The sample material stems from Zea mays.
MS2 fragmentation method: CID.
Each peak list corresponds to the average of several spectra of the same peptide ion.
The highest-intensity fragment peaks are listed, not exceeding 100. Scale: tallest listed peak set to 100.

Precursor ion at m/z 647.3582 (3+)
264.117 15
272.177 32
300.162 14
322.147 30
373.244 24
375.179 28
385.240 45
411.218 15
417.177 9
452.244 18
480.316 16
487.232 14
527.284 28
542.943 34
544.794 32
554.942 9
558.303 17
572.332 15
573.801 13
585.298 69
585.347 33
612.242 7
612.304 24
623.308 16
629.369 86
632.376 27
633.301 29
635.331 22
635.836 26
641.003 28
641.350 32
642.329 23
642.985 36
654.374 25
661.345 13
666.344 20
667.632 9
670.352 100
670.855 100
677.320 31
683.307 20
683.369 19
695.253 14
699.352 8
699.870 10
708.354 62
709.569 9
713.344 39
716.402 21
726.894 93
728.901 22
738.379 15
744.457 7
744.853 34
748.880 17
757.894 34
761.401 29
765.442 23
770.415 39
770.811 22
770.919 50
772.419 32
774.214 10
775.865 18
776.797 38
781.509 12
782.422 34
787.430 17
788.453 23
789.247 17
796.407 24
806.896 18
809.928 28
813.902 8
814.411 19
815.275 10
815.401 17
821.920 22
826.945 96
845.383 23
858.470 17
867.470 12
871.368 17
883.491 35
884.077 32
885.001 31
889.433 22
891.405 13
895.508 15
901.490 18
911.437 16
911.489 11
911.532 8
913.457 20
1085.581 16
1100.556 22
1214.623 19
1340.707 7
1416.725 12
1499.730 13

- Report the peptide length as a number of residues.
  The peptide has 19 residues.

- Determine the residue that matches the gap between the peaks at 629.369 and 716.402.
  The spacing of 87.033 matches serine (S), whose residue mass is 87.032.

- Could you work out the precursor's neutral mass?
  (m/z − 1.00728) × 3 = 1939.053 Da.

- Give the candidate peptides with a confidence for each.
  SSLLSLAVSSHAASPPFLR, confident, 99%

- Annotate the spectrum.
  y5 (629.369); y6 +S (716.402); y7 +A (787.430); y11(2+) (585.298); y13(2+) +AV (670.352); y14(2+) +L (726.894); y15(2+) +S (770.415); b9 (858.470); b17(2+) (826.945); b18(2+) +L (883.491); y6-NH3 (699.352); y13-H2O(2+) (661.345); y15-H2O(2+) (761.401); b7-H2O (654.374); parent-H2O(3+) (641.350); LSLA internal (385.240); y13(2+) 13C (670.855); y15(2+) 13C (770.919)